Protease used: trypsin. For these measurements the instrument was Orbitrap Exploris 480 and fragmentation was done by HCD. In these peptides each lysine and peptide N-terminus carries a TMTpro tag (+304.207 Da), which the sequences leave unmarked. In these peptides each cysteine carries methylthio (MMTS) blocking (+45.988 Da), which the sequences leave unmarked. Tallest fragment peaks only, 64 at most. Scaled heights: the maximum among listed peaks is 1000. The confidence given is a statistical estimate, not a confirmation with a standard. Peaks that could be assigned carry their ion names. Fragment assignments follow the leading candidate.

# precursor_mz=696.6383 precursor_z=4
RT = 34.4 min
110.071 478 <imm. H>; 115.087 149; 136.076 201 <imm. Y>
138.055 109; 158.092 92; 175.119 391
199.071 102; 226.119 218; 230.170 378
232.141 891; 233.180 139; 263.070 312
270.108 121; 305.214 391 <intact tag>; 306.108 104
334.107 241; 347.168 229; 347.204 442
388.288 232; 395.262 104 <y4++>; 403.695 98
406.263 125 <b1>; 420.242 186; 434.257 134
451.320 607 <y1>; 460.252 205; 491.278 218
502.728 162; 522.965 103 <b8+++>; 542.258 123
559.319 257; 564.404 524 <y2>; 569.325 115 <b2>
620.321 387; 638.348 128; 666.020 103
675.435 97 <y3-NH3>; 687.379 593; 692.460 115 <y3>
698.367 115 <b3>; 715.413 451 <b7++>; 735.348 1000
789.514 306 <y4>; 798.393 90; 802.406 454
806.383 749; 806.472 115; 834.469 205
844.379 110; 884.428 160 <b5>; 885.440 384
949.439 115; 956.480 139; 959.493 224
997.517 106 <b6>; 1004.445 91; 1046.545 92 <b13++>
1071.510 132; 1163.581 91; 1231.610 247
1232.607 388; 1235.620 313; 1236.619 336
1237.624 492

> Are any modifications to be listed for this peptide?
No.

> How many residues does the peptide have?
16 residues in total.

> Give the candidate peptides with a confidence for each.
TYEEGLKHEANNPQLK (0.99)

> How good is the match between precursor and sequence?
The computed m/z is 696.6432; the error is therefore -7.0 ppm.

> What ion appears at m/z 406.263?
The ion b1 gives the peak at m/z 406.263; it corresponds to the first residue (T), charge 1+.

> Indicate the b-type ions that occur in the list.
b1, b2, b3, b5, b6, b7, b8 and b13.

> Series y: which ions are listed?
y1, y2, y3 and y4.